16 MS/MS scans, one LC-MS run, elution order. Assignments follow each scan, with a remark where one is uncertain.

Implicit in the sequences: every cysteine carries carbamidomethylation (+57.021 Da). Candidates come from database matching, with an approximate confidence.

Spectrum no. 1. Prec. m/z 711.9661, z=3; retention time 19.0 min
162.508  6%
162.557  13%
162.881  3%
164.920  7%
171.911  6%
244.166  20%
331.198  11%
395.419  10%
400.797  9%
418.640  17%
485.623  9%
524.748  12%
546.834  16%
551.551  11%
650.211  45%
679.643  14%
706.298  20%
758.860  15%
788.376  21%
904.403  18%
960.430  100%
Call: KTKFDS[Phospho]EEEGDEEQASPK [40%]; else KT[Phospho]KFDSEEEGDEEQASPK [20%]
Positional isomers that this scan does not fully resolve.
Assigned peaks, taking the likeliest candidate:
  244.17 y2
  331.20 y3
  706.30 parent-NH3 3+
  788.38 y7
  960.43 y9

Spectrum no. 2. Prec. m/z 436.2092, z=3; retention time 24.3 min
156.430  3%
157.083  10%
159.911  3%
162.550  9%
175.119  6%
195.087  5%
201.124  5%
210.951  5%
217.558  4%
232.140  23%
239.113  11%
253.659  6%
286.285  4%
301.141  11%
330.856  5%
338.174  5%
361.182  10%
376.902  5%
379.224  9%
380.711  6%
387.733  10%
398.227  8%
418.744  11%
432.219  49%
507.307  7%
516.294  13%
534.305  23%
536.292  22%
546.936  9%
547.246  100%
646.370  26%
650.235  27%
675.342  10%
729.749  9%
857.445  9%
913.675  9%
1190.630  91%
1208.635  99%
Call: HTLS[Phospho]LKDAEGR [90%]; else HT[Phospho]LSLKDAEGR [10%]
Positional isomers that this scan does not fully resolve.
PTMs: phosphorylation on S4
Molecular formula: C51H88N17O21P
Calculated monoisotopic mass: 1305.6078 Da
Assigned peaks, taking the likeliest candidate:
  175.12 y1
  232.14 y2
  239.11 b2
  338.17 y6 2+
  361.18 y3
  432.22 y4
  534.31 b5-H3PO4
  536.29 y10-H3PO4 2+
  547.25 y5
  675.34 y6
  857.45 y8-H3PO4

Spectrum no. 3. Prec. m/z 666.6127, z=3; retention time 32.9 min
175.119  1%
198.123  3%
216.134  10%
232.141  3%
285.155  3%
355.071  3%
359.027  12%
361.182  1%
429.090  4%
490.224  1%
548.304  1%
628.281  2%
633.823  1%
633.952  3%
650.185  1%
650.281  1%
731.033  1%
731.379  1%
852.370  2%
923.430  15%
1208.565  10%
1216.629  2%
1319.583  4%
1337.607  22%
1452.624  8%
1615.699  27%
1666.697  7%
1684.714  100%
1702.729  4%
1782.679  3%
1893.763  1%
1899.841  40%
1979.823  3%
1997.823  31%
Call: SKS[Phospho]YDEGLDNYREEGR [65%]; else S[Phospho]KSYDEGLDNYREEGR [25%]; else SKSY[Phospho]DEGLDNYREEGR [5%]
Positional isomers that this scan does not fully resolve.
Assigned peaks, taking the likeliest candidate:
  175.12 y1
  198.12 b2-H2O
  216.13 b2
  232.14 y2
  285.16 b3-H3PO4
  361.18 y3
  490.22 y4
  633.95 parent-H3PO4 3+
  923.43 y7
  1208.57 y10
  1337.61 y11
  1452.62 y12
  1615.70 y13
  1684.71 y14-H3PO4
  1782.68 y14
  1893.76 y15-NH3
  1997.82 parent

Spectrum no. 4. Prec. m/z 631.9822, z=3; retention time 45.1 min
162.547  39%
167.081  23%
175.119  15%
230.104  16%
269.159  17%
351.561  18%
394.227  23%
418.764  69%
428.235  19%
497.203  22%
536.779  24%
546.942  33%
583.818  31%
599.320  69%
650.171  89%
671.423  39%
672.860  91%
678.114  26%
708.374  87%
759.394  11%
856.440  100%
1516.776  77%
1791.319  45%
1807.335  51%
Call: LS[Phospho]PTAVEDDSKLSAKPR [85%]
PTMs: phosphorylation on S2
Molecular formula: C77H133N22O31P
Calculated monoisotopic mass: 1892.9245 Da
Assigned peaks:
  175.12 y1
  599.32 parent-H3PO4 3+
  671.42 y6
  672.86 y12 2+
  708.37 y13 2+
  1516.78 y14

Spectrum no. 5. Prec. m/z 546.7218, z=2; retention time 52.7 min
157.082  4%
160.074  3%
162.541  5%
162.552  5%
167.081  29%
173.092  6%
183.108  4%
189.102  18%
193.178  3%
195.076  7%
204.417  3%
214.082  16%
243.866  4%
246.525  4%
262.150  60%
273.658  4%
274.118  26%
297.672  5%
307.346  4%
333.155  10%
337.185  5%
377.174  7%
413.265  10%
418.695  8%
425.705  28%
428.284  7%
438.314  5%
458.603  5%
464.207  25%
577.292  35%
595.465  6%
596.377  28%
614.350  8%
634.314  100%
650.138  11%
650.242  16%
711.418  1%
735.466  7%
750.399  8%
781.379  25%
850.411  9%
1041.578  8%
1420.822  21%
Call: SGS[Phospho]FGLSDSR [95%]
PTMs: phosphorylation on S3
Molecular formula: C41H66N13O20P
Calculated monoisotopic mass: 1091.4285 Da
Assigned peaks:
  214.08 b3-H3PO4
  262.15 y2
  377.17 y3
  425.71 y8-H3PO4 2+
  464.21 y4
  577.29 y5
  634.31 y6
  781.38 y7
  850.41 y8-H3PO4

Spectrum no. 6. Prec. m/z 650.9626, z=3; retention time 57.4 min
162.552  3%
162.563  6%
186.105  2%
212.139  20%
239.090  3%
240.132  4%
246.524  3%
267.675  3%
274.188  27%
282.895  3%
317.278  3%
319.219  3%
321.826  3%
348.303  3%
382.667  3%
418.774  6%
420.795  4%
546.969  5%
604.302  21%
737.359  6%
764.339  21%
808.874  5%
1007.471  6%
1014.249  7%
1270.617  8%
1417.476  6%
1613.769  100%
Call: GSLPSRPS[Phospho]PDLCGSADVR [30%]; else GS[Phospho]LPSRPSPDLCGSADVR [20%]; else GSLPS[Phospho]RPSPDLCGSADVR [10%]
Positional isomers that this scan does not fully resolve.
Assigned peaks, taking the likeliest candidate:
  186.11 y3-H2O 2+
  240.13 b3-H2O
  274.19 y2
  382.67 y7 2+
  604.30 y6
  764.34 y7

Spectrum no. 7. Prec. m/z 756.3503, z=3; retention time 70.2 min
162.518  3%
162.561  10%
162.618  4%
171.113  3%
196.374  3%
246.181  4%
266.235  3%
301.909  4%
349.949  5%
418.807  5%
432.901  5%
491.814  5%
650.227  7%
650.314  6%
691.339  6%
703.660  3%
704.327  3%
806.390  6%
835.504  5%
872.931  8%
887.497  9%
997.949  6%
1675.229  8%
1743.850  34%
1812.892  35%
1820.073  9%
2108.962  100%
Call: S[Phospho]APTSPCDQDIKDLENIRK [30%]; else SAPTS[Phospho]PCDQDIKDLENIRK [25%]
Positional isomers that this scan does not fully resolve.
Assigned peaks, taking the likeliest candidate:
  887.50 y7
  1743.85 y14
  1812.89 y15-H2O

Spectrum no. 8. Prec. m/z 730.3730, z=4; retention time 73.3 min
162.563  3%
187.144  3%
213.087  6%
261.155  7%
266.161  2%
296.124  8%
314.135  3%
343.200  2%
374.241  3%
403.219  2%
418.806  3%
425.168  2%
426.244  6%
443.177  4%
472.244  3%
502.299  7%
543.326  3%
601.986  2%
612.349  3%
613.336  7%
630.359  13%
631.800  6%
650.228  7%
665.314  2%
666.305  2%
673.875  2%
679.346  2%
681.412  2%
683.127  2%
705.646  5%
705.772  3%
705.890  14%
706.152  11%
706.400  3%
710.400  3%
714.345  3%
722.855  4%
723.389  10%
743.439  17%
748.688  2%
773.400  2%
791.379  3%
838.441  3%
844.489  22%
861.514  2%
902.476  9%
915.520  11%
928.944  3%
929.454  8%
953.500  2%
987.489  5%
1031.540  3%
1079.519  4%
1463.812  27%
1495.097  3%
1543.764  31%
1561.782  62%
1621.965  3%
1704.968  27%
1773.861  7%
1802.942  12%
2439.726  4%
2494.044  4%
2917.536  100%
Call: KHHS[Phospho]PAKGPLEVTVPDTEATIQQLNK [98%]
PTMs: phosphorylation on S4
Molecular formula: C124H205N36O43P
Calculated monoisotopic mass: 2917.4699 Da
Assigned peaks:
  213.09 PD internal
  261.16 y2
  266.16 b2
  296.12 PDT-H2O internal
  314.14 PDT internal
  343.20 TIQ internal
  374.24 y3
  403.22 b3
  443.18 PDTE internal
  472.24 b4-H3PO4
  502.30 y4
  613.34 y5-NH3
  630.36 y5
  631.80 b11 2+
  679.35 y12 2+
  705.89 parent-H3PO4 4+
  722.86 b13-H2O 2+
  743.44 y6
  838.44 b16-H3PO4 2+
  844.49 y7
  915.52 y8
  928.94 b17-H2O 2+
  929.45 b17-NH3 2+
  953.50 b18-H3PO4 2+
  1079.52 b20-H2O 2+
  1463.81 b14-H3PO4
  1543.76 b14-H2O
  1561.78 b14
  1773.86 b16

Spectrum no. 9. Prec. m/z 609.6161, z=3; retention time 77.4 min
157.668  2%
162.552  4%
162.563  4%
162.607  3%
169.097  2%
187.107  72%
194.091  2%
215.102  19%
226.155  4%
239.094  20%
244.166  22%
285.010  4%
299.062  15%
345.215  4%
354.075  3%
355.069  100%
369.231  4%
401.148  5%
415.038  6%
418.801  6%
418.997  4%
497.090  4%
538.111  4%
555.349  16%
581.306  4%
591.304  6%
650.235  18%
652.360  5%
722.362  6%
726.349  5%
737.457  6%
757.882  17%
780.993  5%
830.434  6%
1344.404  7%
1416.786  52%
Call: DVAGKDAS[Phospho]PAIS[Phospho]PLTPK [90%]
PTMs: phosphorylation on S8 and phosphorylation on S12
Molecular formula: C73H125N19O31P2
Calculated monoisotopic mass: 1825.8264 Da
Assigned peaks:
  187.11 a2
  215.10 b2
  226.16 y2-H2O
  244.17 y2
  345.22 y3
  369.23 y7-H3PO4 2+
  555.35 y5
  726.35 b8-H3PO4
  737.46 y7-H3PO4
  757.88 y15-H3PO4 2+

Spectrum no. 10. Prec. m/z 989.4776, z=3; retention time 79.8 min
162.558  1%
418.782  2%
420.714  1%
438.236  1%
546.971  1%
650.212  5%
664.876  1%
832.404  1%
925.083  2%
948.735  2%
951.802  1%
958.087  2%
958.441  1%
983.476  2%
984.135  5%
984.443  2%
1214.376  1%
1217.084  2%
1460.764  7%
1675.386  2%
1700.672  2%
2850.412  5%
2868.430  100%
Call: RPT[Phospho]VESHRVSITDLQDCVQLNQYK [20%]; else RPTVESHRVS[Phospho]ITDLQDCVQLNQYK [15%]; else RPTVES[Phospho]HRVSITDLQDCVQLNQYK [10%]; else RPTVESHRVSIT[Phospho]DLQDCVQLNQYK [10%]
Positional isomers that this scan does not fully resolve.
Assigned peaks, taking the likeliest candidate:
  438.24 y3
  983.48 parent-H2O 3+
  1217.08 y20 2+
  1460.76 b13-H3PO4

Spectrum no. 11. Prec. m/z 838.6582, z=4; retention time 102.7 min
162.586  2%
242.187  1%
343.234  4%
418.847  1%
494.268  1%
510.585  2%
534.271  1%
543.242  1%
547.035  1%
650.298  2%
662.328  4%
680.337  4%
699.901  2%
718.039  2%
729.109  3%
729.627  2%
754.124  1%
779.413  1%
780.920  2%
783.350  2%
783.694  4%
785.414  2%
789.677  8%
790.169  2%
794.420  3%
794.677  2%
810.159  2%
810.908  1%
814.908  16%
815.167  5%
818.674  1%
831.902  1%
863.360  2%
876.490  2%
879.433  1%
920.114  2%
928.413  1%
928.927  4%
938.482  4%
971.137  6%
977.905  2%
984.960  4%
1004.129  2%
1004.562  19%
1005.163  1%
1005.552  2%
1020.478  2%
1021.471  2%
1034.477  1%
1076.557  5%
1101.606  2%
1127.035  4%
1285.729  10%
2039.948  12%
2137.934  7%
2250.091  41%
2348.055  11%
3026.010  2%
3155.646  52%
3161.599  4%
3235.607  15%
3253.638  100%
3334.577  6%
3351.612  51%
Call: KLTPGHELQPLALIDARPCS[Phospho]RAS[Phospho]SLMSSR [20%]; else KLTPGHELQPLALIDARPCSRAS[Phospho]SLMSS[Phospho]R [15%]; else KLTPGHELQPLALIDARPCS[Phospho]RASSLMSS[Phospho]R [15%]; else KLTPGHELQPLALIDARPCSRAS[Phospho]SLMS[Phospho]SR [15%]
Positional isomers that this scan does not fully resolve.
Assigned peaks, taking the likeliest candidate:
  242.19 b2
  343.23 b3
  494.27 b9-NH3 2+
  534.27 PGHEL internal
  662.33 y6-H2O
  680.34 y6
  699.90 b13 2+
  783.35 y20 3+
  863.36 y14 2+
  876.49 b8
  928.41 y16-H3PO4 2+
  984.96 y17-H3PO4 2+
  1004.56 b9
  1020.48 y18-H3PO4 2+
  1101.61 b10
  1285.73 b12
  2039.95 y18-H3PO4
  2137.93 y18
  2250.09 y20-H3PO4
  2348.06 y20
  3351.61 parent

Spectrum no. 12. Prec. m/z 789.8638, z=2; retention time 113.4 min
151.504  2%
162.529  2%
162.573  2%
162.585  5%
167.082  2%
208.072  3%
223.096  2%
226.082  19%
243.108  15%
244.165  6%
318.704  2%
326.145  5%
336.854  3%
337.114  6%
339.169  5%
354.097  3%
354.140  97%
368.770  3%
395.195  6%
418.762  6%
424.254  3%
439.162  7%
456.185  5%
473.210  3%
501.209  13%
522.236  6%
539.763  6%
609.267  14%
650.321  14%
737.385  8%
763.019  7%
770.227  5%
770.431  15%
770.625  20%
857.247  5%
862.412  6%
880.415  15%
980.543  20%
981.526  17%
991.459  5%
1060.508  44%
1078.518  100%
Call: [Gln->pyro-Glu]-QNQFPTGTLSPT[Phospho]PK [90%]; else [Gln->pyro-Glu]-QNQFPTGTLS[Phospho]PTPK [5%]
Positional isomers that this scan does not fully resolve.
PTMs: cyclisation to pyroglutamate on the N-terminus and phosphorylation on T12
Molecular formula: C67H104N17O25P
Calculated monoisotopic mass: 1577.7127 Da
Assigned peaks, taking the likeliest candidate:
  208.07 b2-H2O
  226.08 b2
  243.11 NQ internal
  244.17 y2
  326.15 a3
  337.11 b3-NH3
  354.14 b3
  424.25 y4-H3PO4
  501.21 b4
  522.24 y4
  539.76 y10 2+
  609.27 y5
  862.41 y8-H2O
  880.42 y8
  980.54 y10-H3PO4
  1060.51 y10-H2O
  1078.52 y10

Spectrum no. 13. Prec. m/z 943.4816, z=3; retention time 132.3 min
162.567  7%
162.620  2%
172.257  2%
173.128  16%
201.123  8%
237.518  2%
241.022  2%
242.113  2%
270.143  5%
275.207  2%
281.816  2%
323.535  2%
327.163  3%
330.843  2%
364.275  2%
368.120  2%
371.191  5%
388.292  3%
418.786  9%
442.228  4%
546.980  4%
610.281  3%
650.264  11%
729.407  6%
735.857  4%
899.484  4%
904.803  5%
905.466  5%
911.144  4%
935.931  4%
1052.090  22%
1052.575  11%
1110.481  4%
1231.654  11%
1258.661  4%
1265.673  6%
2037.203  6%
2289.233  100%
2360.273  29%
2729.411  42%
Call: SLS[Phospho]TAGESLYLVLGVDKNTAPEDIKK [85%]
PTMs: phosphorylation on S3
Molecular formula: C121H203N30O45P
Calculated monoisotopic mass: 2827.4256 Da
Assigned peaks:
  173.13 a2
  201.12 b2
  270.14 b3-H3PO4
  275.21 y2
  368.12 b3
  371.19 b4-H3PO4
  388.29 y3
  442.23 b5-H3PO4
  729.41 y6
  1052.09 y19 2+
  1258.66 y11
  1265.67 y24-H3PO4 2+
  2289.23 y21
  2360.27 y22

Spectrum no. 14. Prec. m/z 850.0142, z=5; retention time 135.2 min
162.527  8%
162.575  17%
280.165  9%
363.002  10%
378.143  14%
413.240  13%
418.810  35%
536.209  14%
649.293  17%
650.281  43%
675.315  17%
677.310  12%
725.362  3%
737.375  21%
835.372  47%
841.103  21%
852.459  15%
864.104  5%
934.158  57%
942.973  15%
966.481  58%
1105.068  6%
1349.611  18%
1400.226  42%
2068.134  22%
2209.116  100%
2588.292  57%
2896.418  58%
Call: [Gln->pyro-Glu]-QHGTELWLDSQAPLS[Phospho]PTLPLDKHQDFFTQHTQTPLR [55%]; else [Gln->pyro-Glu]-QHGTELWLDSQAPLSPT[Phospho]LPLDKHQDFFTQHTQTPLR [5%]
Positional isomers that this scan does not fully resolve.
Assigned peaks, taking the likeliest candidate:
  378.14 PLS[Phospho] internal
  536.21 b5
  649.29 b6
  675.32 b12 2+
  835.37 b7
  966.48 y24 3+
  1105.07 y18 2+
  1349.61 b12
  1400.23 y24-H3PO4 2+
  2209.12 y18

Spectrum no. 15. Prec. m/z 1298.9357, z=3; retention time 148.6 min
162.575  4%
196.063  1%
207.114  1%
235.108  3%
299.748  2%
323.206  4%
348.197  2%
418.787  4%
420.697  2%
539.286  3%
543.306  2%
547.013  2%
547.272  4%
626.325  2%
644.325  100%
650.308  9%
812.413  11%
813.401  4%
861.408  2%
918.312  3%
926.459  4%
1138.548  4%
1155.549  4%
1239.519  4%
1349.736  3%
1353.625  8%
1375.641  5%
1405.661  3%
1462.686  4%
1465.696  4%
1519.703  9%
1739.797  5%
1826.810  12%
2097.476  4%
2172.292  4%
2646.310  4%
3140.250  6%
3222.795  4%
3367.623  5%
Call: AYLGPGSTS[Phospho]PVELITNSTSISGYGSGYQTNPAPPKSES [65%]; else AYLGPGS[Phospho]TSPVELITNSTSISGYGSGYQTNPAPPKSES [15%]; else AYLGPGST[Phospho]SPVELITNSTSISGYGSGYQTNPAPPKSES [10%]
Positional isomers that this scan does not fully resolve.
Assigned peaks, taking the likeliest candidate:
  207.11 a2
  235.11 b2
  323.21 PPK internal
  348.20 b3
  539.29 PPKSE internal
  547.27 y5
  626.33 y6-H2O
  644.33 y6
  812.41 y8
  861.41 y17-H2O 2+
  926.46 y9
  1138.55 y11-NH3
  1155.55 y11
  1239.52 b12
  1375.64 y13
  1462.69 y14
  1465.70 b14
  1519.70 y15
  1739.80 y17
  1826.81 y18

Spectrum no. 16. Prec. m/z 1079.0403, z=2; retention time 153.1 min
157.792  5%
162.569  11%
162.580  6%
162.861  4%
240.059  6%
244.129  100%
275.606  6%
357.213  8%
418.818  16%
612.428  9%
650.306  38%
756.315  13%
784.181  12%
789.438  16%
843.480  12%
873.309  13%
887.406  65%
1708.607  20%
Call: SRS[Phospho]VTYLPSGQGVLFQIPQ [35%]; else SRSVT[Phospho]YLPSGQGVLFQIPQ [15%]; else S[Phospho]RSVTYLPSGQGVLFQIPQ [10%]
Positional isomers that this scan does not fully resolve.
Assigned peaks, taking the likeliest candidate:
  244.13 y2
  357.21 y3
  756.32 b6-H2O
  789.44 b7-H3PO4
  887.41 b7

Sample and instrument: The sample under study is from Carassius carassius. Recorded for this sample: material: brain; extract: phosphopeptides (TiO2 enrichment). Protease: trypsin. Instrument used: Q Exactive.